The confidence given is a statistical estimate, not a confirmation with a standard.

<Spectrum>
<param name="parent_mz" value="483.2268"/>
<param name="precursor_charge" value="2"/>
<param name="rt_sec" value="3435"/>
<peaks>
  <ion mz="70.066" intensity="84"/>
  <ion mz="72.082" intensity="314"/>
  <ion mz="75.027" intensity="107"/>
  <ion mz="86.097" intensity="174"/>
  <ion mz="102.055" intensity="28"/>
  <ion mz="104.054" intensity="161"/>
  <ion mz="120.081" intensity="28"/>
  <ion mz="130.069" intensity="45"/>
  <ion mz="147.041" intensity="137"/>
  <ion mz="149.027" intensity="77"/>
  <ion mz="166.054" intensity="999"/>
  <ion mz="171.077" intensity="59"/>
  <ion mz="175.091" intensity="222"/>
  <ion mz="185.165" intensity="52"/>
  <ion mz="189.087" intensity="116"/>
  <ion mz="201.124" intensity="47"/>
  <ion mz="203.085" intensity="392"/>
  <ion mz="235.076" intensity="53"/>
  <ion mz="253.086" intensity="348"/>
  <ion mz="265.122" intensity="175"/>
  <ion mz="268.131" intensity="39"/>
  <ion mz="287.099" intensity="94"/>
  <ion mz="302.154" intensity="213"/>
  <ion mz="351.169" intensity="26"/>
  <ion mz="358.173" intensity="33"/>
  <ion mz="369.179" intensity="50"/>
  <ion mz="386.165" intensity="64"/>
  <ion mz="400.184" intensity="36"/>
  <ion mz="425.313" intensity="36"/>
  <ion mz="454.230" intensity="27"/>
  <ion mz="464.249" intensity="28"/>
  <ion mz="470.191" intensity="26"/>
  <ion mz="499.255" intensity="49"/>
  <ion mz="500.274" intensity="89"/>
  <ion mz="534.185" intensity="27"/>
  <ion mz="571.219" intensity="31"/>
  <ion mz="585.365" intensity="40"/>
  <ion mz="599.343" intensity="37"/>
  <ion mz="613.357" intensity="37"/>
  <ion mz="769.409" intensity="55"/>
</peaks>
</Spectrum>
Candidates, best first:
- MAVIDGNVM(ox): 99%
Modifications: oxidation on M9
Chemical formula: C39H68N10O14S2
Theoretical neutral mass: 964.4358 Da
Error: +3.4 ppm
Matched intensity: 63%
Bond coverage: 4 of 8
From protein: Clustered mitochondria protein homolog (CLUH, O75153)
Position in protein: 398-406
Residues the ladder does not order: M1-A2, I4-N7
Matched peaks: 72.082 -> imm(V) | 86.097 -> imm(L/I) | 102.055 -> y1-CH4SO | 104.054 -> imm(M) | 166.054 -> y1 | 175.091 -> a2 | 201.124 -> y2-CH4SO | 203.085 -> b2 | 265.122 -> y2 | 287.099 -> DGN internal | 302.154 -> b3 | 386.165 -> DGNV internal | 400.184 -> IDGN internal | 534.185 -> y5-NH3

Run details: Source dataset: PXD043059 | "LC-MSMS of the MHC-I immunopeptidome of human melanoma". Sample: Homo sapiens. Experimental condition: extract: MHC class I immunoprecipitated peptides. Which protease was used? None; the peptides were measured undigested. The instrument in this experiment was orbitrap.